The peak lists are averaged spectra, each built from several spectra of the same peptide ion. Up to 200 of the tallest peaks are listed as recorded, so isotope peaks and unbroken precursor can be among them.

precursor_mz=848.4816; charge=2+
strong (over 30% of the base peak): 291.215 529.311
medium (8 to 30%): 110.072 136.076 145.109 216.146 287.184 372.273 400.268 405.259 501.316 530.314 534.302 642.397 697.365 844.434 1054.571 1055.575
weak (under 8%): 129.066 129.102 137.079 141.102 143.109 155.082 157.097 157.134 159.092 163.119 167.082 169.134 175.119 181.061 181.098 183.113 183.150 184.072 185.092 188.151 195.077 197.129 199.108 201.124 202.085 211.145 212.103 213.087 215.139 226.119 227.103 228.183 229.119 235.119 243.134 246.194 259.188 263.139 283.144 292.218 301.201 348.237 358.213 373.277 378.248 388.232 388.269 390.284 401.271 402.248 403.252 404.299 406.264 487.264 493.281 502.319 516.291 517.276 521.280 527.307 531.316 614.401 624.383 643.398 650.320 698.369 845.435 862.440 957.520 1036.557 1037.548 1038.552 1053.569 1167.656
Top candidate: [iTRAQ4plex]-AALEIPLFYENK[iTRAQ4plex]
P(correct): 99%
Calculated monoisotopic mass: 1694.9487 Da; Explained intensity: 79%; Residues whose order the peaks leave open: none
Labelled peaks: 136.076 imm Y | 137.079 imm Y iso1 | 145.109 intact tag | 183.150 internal IP-CO | 188.151 a1 | 211.145 internal IP | 215.139 internal LE-CO | 216.146 b1 | 243.134 internal LE | 259.188 a2 | 287.184 b2 | 291.215 y1 | 292.218 y1 iso1 | 358.213 internal PLF | 372.273 a3 | 373.277 a3 iso1 | 388.232 y2-NH3 | 400.268 b3 | 401.271 b3 iso1 | 405.259 y2 | 406.264 y2 iso1 | 501.316 a4 | 502.319 a4 iso1 | 516.291 y3-H2O | 517.276 y3-NH3 | 521.280 internal PLFY | 529.311 b4 | 530.314 b4 iso1 | 531.316 b4 iso2 | 534.302 y3 | 614.401 a5 | 624.383 b5-H2O | 642.397 b5 | 643.398 b5 iso1 | 650.320 internal PLFYE | 697.365 y4 | 698.369 y4 iso1 | 844.434 y5 | 845.435 y5 iso1 | 957.520 y6 | 1036.557 y7-H2O | 1037.548 y7-NH3 | 1038.552 y7-NH3 iso1 | 1054.571 y7 | 1055.575 y7 iso1 | 1167.656 y8

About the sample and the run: Sample: Plasmodium falciparum. Ions fragmented via HCD.